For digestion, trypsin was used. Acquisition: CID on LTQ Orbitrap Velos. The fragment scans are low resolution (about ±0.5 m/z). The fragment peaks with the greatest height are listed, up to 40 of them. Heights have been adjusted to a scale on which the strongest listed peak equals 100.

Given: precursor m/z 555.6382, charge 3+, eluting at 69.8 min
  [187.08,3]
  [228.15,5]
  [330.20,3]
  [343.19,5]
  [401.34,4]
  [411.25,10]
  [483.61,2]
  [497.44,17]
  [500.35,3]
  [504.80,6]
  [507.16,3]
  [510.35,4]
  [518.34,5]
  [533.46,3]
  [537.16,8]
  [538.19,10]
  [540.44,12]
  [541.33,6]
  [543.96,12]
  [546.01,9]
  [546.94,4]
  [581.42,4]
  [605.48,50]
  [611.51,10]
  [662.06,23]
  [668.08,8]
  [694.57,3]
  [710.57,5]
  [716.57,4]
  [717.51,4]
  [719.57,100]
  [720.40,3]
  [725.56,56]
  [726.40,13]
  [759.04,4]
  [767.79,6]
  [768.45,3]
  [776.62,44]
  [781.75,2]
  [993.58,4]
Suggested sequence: INDLTDPAMLAHLLK
Match confidence: 0.99
Molecular formula: C74H125N19O22S; Intensity explained: 59%; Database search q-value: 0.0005; Measured neutral mass: 1663.893 Da
Ion assignments: 719.57: y13^2; 605.48: y11^2; 776.62: y14^2; 662.06: y12^2; 497.44: y9^2; 540.44: b5-NH3; 546.01: y10-H2O^2; 541.33: b5-NH3 isotope; 343.19: b3; 228.15: b2; 993.58: y9; 510.35: y4; 581.42: y5